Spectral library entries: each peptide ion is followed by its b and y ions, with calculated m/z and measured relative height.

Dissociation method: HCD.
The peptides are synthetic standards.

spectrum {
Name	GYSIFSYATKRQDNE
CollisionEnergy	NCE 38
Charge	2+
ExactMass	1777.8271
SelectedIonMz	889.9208
Mass	Relative intensity	ion
148.060	19	y1
221.092	769	b2
262.103	18	y2
308.124	999	b3
421.208	26	b4
445.720	14	y7++
481.239	27	y8++
562.770	41	y9++
606.286	68	y10++
661.290	166	y5
679.820	62	y11++
736.362	13	y12++
779.878	13	y13++
789.385	127	y6
890.433	242	y7
961.470	358	y8
1124.533	248	y9
1211.565	539	y10
1358.634	505	y11
1471.718	53	y12
1558.750	47	y13
}

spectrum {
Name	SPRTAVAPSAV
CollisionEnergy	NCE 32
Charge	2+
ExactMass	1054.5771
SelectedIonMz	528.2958
Mass	Relative intensity	ion
118.086	92	y1
185.092	99	b2
189.123	127	y2
276.155	37	y3
306.677	13	b6++
341.193	15	b3
342.195	56	b7++
373.208	257	y4
390.722	72	b8++
434.238	36	b9++
444.245	42	y5
469.756	10	b10++
513.278	45	b5
612.346	281	b6
683.383	999	b7
867.468	223	b9
938.505	144	b10
}

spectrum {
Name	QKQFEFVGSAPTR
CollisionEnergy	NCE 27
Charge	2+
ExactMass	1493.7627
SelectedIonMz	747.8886
Mass	Relative intensity	ion
175.119	56	y1
257.161	153	b2
373.219	308	y3
385.219	321	b3
444.257	176	y4
531.289	120	y5
532.288	83	b4
588.310	877	y6
619.812	51	y11++
661.330	53	b5
683.859	241	y12++
687.378	500	y7
808.399	29	b6
834.447	753	y8
907.467	79	b7
963.489	540	y9
964.489	218	b8
1110.558	875	y10
1122.558	46	b10
1238.616	999	y11
}

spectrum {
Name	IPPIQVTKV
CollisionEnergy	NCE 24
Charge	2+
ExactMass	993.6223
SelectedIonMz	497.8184
Mass	Relative intensity	ion
118.086	10	y1
211.144	226	b2
246.181	13	y2
308.197	6	b3
347.229	8	y3
392.750	59	y7++
421.281	4	b4
439.279	8	b8++
441.276	999	y8++
446.297	7	y4
549.340	5	b5
574.356	13	y5
648.408	12	b6
687.440	9	y6
749.456	26	b7
784.493	536	y7
877.551	6	b8
881.545	64	y8
}

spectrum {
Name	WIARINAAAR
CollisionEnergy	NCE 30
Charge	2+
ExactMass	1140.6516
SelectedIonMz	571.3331
Mass	Relative intensity	ion
175.119	999	y1
246.156	32	y2
300.171	290	b2
377.722	60	b6++
388.230	84	y4
413.240	66	b7++
421.751	117	y8++
448.759	82	b8++
478.293	90	y9++
502.273	157	y5
527.309	131	b4
615.357	309	y6
640.393	33	b5
754.436	166	b6
825.473	924	b7
842.495	46	y8
896.510	226	b8
967.547	475	b9
}

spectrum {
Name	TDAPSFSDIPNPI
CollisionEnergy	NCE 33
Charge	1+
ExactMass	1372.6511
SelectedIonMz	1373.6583
Mass	Relative intensity	ion
217.082	32	b2
229.155	999	y2
288.119	74	b3
343.198	98	y3
385.172	46	b4
440.250	241	y4
821.331	117	b8
934.415	91	b9
}